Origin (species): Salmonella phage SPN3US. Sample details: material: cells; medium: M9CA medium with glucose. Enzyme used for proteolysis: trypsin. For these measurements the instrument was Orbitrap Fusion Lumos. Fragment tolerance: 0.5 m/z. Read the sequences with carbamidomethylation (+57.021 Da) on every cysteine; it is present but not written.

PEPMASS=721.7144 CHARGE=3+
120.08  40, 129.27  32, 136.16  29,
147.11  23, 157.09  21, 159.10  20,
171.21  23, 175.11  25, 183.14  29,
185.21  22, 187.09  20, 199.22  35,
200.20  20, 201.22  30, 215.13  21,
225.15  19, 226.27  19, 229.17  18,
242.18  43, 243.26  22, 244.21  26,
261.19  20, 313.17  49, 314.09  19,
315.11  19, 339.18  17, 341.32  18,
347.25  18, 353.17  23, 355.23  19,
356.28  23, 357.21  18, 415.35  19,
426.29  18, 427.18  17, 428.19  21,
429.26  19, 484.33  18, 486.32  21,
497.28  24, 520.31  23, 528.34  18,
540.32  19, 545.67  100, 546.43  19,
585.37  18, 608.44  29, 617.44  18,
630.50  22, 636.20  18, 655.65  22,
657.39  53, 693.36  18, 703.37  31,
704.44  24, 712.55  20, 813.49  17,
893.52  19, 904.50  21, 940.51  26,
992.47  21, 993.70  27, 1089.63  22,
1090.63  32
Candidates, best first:
1. IQALAGWIAGQ[Deamidated]IGADVNHATR (confidence 50%)
2. IQALAGWIAGQIGADVN[Deamidated]HATR (confidence 35%)
The peaks do not settle the modification site.
Labelled peaks, taking the likeliest candidate: y1 at 175.11 | y3 at 347.25 | y4 at 484.33 | y9 at 940.51 | y14++ at 712.55 | b2 at 242.18 | b3 at 313.17 | b4 at 426.29 | b5 at 497.28 | y14-H2O++ at 703.37 | b2-NH3 at 225.15 | y1-H2O or b3++ at 157.09 | imm W at 159.10